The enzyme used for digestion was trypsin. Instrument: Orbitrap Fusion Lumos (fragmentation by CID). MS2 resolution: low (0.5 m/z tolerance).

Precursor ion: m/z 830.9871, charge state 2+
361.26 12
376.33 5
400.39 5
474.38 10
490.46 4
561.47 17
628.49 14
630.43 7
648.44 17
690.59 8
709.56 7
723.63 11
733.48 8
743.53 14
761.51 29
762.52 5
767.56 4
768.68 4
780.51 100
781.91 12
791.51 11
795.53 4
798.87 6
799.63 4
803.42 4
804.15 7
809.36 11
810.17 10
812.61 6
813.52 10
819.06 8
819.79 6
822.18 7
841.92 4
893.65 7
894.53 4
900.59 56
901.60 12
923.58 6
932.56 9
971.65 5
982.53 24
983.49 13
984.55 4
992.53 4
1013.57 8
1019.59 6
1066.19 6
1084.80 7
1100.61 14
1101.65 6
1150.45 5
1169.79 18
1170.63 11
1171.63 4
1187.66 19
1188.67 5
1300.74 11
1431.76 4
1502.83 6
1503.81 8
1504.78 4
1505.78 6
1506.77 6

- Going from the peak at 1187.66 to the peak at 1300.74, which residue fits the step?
  That is a gap of 113.08, so it matches leucine or isoleucine (L/I) (residue mass 113.08).

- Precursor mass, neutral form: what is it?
  1659.960 Da, the result of (m/z minus 1.00728) times 2.

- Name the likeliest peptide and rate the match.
  [+229.1629]-MISSLPIEANK[+229.1629] (confidence 99%)

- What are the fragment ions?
  900.59: y6, 761.51: b5, 1187.66: y9, 1169.79: y9-H2O, 561.47: y3 or b3, 648.44: b4, 1100.61: y8 or b8, 743.53: b5-H2O, 901.60: y6+i, 361.26: b1, 1300.74: y10, 1170.63: y9-H2O+i, 474.38: b2, 690.59: y4, 733.48: a5, 1013.57: y7, 822.18: prec-H2O^2, 630.43: b4-H2O, 376.33: y1, 971.65: b7, 1188.67: y9+i, 762.52: b5+i, 490.46: y2, 803.42: y5